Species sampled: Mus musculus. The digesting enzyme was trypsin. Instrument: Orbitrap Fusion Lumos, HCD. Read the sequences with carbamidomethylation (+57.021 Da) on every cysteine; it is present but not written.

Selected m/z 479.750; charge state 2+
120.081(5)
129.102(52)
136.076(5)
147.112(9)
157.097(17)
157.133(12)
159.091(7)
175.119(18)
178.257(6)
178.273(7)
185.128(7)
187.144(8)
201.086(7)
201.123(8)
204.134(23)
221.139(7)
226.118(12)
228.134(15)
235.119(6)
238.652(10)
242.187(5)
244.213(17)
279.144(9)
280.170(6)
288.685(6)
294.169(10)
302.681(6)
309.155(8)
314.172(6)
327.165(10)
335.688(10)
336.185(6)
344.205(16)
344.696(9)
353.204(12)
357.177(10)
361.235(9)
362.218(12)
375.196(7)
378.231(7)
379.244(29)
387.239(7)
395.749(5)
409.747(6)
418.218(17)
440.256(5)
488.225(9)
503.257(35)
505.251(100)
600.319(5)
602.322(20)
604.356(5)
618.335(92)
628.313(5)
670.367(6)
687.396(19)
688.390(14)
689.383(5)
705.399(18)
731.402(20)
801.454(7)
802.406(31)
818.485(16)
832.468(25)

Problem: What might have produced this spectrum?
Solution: [Carbamyl]-IAEVGAGGNK
Estimated confidence: strong

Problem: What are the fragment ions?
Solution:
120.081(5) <unknown>
129.102(52) <a1+>
136.076(5) <unknown>
147.112(9) <y1+>
157.097(17) <b1+>
157.133(12) <unknown>
159.091(7) <unknown>
175.119(18) <unknown>
178.257(6) <unknown>
178.273(7) <unknown>
185.128(7) <unknown>
187.144(8) <unknown>
201.086(7) <unknown>
201.123(8) <unknown>
204.134(23) <unknown>
221.139(7) <unknown>
226.118(12) <unknown>
228.134(15) <b2+>
235.119(6) <unknown>
238.652(10) <unknown>
242.187(5) <unknown>
244.213(17) <unknown>
279.144(9) <unknown>
280.170(6) <unknown>
288.685(6) <unknown>
294.169(10) <unknown>
302.681(6) <unknown>
309.155(8) <unknown>
314.172(6) <unknown>
327.165(10) <unknown>
335.688(10) <unknown>
336.185(6) <unknown>
344.205(16) <unknown>
344.696(9) <unknown>
353.204(12) <unknown>
357.177(10) <b3+>
361.235(9) <unknown>
362.218(12) <unknown>
375.196(7) <y4+>
378.231(7) <unknown>
379.244(29) <unknown>
387.239(7) <unknown>
395.749(5) <unknown>
409.747(6) <unknown>
418.218(17) <unknown>
440.256(5) <unknown>
488.225(9) <unknown>
503.257(35) <y6+>
505.251(100) <unknown>
600.319(5) <unknown>
602.322(20) <y7+>
604.356(5) <unknown>
618.335(92) <unknown>
628.313(5) <unknown>
670.367(6) <unknown>
687.396(19) <unknown>
688.390(14) <unknown>
689.383(5) <unknown>
705.399(18) <unknown>
731.402(20) <unknown>
801.454(7) <unknown>
802.406(31) <y9+>
818.485(16) <unknown>
832.468(25) <unknown>